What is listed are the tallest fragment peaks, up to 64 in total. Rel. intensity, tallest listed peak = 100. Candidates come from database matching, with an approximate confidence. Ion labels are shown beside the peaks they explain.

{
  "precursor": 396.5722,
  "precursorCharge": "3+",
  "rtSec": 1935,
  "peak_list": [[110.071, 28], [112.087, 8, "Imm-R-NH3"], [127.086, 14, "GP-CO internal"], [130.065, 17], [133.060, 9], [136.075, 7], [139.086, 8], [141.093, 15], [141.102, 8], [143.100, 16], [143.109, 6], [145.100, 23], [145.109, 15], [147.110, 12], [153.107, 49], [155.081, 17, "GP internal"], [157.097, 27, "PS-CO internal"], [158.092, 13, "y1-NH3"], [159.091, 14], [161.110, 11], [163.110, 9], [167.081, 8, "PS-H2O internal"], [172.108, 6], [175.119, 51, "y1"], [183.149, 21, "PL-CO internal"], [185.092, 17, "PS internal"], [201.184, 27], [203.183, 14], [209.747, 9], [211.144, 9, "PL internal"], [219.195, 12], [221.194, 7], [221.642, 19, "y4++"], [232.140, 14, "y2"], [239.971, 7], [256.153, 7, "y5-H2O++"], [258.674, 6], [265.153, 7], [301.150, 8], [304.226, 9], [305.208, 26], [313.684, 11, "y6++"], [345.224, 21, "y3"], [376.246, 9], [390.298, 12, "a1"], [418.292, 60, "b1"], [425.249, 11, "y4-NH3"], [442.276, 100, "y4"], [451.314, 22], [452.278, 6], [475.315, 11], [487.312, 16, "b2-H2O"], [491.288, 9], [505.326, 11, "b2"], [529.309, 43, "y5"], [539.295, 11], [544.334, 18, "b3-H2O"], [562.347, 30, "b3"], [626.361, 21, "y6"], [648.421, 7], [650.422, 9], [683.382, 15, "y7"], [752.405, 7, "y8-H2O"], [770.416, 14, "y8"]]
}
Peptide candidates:
- [iTRAQ8plex]-LSGPSPLGR, almost certain
PTMs: an iTRAQ 8-plex tag on the N-terminus | Molecular formula: C45[13C]7H90N15[15N]O15 | Monoisotopic mass: 1186.6977 Da | Error: -2.4 ppm | Explained intensity: 57% | Cleavages seen: 8 of 8 | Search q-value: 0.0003 | Observed mass: 1186.695 Da | Residues whose order the peaks leave open: none

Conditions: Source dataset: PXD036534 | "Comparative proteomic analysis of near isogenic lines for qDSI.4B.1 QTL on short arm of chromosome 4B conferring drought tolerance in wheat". Sample organism: Triticum aestivum. Flag leaf protein extracted in SDS buffer, chloroform/methanol precipitated, trypsin digested, reduced/alkylated (TCEP/MMTS), iTRAQ 8-plex labelled and pooled; high-pH C18 fractionation into 12 fractions; nanoLC C18 on Q Exactive HF, data-dependent MS/MS. The sample: strain: near-isogenic line pair qDSI.4B.1-8; material: flag leaf; time: 7 days after anthesis; fraction: 8. For digestion, trypsin was used. Acquisition was done on Q Exactive HF.